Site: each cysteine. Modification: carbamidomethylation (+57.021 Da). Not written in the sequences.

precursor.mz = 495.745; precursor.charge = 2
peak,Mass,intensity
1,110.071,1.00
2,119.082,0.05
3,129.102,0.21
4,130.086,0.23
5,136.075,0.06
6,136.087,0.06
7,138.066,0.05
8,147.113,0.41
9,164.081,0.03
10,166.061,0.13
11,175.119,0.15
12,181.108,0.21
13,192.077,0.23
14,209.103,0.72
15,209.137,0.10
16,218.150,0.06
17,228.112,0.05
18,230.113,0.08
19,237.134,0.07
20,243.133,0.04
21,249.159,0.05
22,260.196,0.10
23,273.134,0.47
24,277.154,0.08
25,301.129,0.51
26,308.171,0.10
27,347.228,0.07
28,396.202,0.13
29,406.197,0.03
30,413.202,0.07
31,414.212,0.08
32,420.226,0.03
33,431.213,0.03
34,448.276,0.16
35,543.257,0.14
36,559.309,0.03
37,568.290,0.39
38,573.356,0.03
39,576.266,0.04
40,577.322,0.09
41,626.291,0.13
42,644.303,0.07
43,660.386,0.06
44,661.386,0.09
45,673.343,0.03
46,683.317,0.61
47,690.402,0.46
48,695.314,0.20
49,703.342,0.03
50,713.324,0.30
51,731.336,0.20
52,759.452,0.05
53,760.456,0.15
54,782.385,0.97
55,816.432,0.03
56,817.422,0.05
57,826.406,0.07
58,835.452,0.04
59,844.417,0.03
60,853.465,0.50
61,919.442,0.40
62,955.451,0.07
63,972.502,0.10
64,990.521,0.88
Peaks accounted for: Imm-H = 110.071, Imm-Y = 136.075, y1+ = 175.119, a2+ = 181.108, b2+ = 209.103, b3+ = 308.171, y3-NH3+ = 420.226, y4+ = 568.290, y5+ = 683.317, y6+ = 782.385, y7+ = 919.442
Sequences that fit:
1. AHVDMYVR (99%)
Elemental formula: C43H67N13O12S; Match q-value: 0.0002; Residues the ladder does not order: M5-V7

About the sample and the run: Digested with trypsin. Instrument: Orbitrap Fusion Lumos.